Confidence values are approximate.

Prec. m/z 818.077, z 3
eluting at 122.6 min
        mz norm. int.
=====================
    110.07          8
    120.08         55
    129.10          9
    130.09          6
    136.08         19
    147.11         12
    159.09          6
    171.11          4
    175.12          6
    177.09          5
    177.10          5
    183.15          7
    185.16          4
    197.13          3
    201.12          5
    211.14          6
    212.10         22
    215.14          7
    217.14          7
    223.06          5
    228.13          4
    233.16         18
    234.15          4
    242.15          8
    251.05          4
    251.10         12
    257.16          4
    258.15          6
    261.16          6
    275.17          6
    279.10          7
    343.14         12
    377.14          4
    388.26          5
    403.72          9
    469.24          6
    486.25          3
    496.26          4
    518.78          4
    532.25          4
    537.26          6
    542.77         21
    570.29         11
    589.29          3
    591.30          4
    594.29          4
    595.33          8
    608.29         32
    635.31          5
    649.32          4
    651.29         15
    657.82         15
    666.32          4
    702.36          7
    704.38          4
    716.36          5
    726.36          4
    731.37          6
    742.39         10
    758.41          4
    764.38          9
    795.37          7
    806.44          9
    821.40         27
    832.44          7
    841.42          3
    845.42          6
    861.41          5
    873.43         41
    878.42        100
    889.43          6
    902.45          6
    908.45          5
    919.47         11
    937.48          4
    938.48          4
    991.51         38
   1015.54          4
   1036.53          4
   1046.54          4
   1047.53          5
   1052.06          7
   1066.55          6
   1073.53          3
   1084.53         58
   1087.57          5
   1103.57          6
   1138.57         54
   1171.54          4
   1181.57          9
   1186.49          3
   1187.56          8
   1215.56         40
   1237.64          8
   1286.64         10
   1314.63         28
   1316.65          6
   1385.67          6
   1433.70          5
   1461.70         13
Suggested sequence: DYPRPIMPNMVFIGGINC[Methylthio]LQK
Certainty: 99%
Mods: methylthio (MMTS) blocking on C18
Chemical formula: C109H174N28O28S4
Intensity explained: 71%
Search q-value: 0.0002
Organism: Rattus norvegicus
Residues whose order the peaks leave open: D1-Y2, P3-R4, P5-I6, P8-N9
What each peak is:
* 147.11 = y(1)
* 275.17 = y(2)
* 388.26 = y(3)
* 537.26 = y(4)
* 651.29 = y(5)
* 764.38 = y(6)
* 821.40 = y(7)
* 878.42 = y(8)
* 991.51 = y(9)
* 496.26 = y(9)(2+)
* 1138.57 = y(10)
* 1237.64 = y(11)
* 1087.57 = y(19)(2+)
* 279.10 = b(2)
* 532.25 = b(4)
* 742.39 = b(6)
* 873.43 = b(7)
* 1084.53 = b(9)
* 542.77 = b(9)(2+)
* 1215.56 = b(10)
* 608.29 = b(10)(2+)
* 1314.63 = b(11)
* 657.82 = b(11)(2+)
* 1461.70 = b(12)
* 129.10 = y(1)-18
* 130.09 = y(1)-17
* 257.16 = y(2)-18
* 258.15 = y(2)-17
* 861.41 = y(8)-17
* 251.10 = a(2)
* 1286.64 = a(11)
* 171.11 = int(IG)
* 183.15 = int(PI-28)
* 211.14 = int(PI)
* 212.10 = int(PN)
* 228.13 = int(IN)
* 233.16 = int(FI-28)
* 242.15 = int(LQ)
* 261.16 = int(FI)
* 343.14 = int(MPN)
* 702.36 = int(PNMVFI)
* 120.08 = immonium F
* 136.08 = immonium Y

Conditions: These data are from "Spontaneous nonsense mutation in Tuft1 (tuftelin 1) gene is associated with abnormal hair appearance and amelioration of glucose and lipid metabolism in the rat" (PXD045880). Taxonomy: Rattus norvegicus. Sample details: strain: BXH6 recombinant inbred; material: liver; genotype: wild type. Digestion was done with trypsin. The measurements used Orbitrap Exploris 480 as the mass spectrometer and HCD for fragmentation.